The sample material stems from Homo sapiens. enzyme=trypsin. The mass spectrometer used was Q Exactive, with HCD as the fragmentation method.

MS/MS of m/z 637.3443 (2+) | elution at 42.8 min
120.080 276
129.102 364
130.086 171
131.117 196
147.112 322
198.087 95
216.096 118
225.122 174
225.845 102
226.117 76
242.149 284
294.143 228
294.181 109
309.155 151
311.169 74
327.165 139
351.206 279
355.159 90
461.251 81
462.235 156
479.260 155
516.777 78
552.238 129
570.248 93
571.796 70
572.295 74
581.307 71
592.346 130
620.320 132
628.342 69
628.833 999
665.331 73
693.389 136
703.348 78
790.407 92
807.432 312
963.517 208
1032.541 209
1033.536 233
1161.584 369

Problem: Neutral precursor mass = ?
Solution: It comes to 1272.674 Da, via (m/z − 1.00728) × 2.

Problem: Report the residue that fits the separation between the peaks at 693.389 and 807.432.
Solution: The spacing comes out at 114.043. That corresponds to asparagine (N), residue mass 114.043.

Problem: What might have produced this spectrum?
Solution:
  LQS[Dehydrated]GVNTLQGFK: 0.90

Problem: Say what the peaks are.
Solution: 147.112 is y1 +K | 294.181 is y2 +F | 351.206 is y3 +G | 479.260 is y4 +Q | 592.346 is y5 +L | 693.389 is y6 +T | 807.432 is y7 +N | 963.517 is y9 +GV | 1032.541 is y10 +S[Dehydrated] | 516.777 is y10++ | 242.149 is b2 +LQ | 311.169 is b3 +S[Dehydrated] | 581.307 is b6 +GVN | 129.102 is y1-H2O | 130.086 is y1-NH3 | 461.251 is y4-H2O | 462.235 is y4-NH3 | 790.407 is y7-NH3 | 571.796 is y11-H2O++ | 572.295 is y11-NH3++ | 225.122 is b2-NH3 | 294.143 is b3-NH3 | 665.331 is b7-NH3 | 628.342 is precursor-H2O++ | 628.833 is precursor-NH3++ | 198.087 is QS[Dehydrated] internal | 216.096 is NT internal | 226.117 is S[Dehydrated]GV internal | 120.080 is F immonium | 1033.536 is y10 13C

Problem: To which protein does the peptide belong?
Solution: Bromodomain-containing protein 7 (BRD7, Q9NPI1), residues 378 to 389.

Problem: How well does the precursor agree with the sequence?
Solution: The mass error is -6.7 ppm, as the calculated m/z is 637.3486.